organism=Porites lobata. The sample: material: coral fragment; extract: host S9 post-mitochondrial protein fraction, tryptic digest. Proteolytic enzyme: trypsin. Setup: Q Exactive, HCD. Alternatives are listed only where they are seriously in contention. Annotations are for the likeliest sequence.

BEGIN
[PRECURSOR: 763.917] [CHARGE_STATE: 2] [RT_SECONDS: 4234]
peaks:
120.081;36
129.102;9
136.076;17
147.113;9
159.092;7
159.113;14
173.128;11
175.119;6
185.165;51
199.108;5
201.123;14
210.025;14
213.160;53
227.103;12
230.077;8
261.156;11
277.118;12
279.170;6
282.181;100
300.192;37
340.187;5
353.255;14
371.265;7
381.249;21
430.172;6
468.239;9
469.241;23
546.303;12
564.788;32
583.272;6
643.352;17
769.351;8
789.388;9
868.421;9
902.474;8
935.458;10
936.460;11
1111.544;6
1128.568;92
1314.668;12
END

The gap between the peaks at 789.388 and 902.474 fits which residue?
For a gap of 113.086, the match is leucine or isoleucine (L/I), with residue mass 113.084.

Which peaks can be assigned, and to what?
[(147.11, "y1"), (261.16, "y2"), (546.30, "y4"), (789.39, "y6"), (902.47, "y7"), (1128.57, "y9"), (564.79, "y9^2+"), (1314.67, "y11"), (213.16, "b2"), (300.19, "b3"), (129.10, "y1-18"), (1111.54, "y9-17"), (282.18, "b3-18"), (381.25, "b4-18"), (185.17, "a2"), (173.13, "internal LS-28"), (199.11, "internal PE-28"), (201.12, "internal LS"), (227.10, "internal PE"), (340.19, "internal PEI"), (430.17, "internal NEW"), (583.27, "internal PEINE"), (769.35, "internal PEINEW"), (159.09, "Imm-W")]

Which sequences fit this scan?
VLSVPEINEWVNK, 0.99

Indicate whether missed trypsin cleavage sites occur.
There are none.

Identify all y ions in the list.
y1, y2, y4, y6, y7, y9 and y11.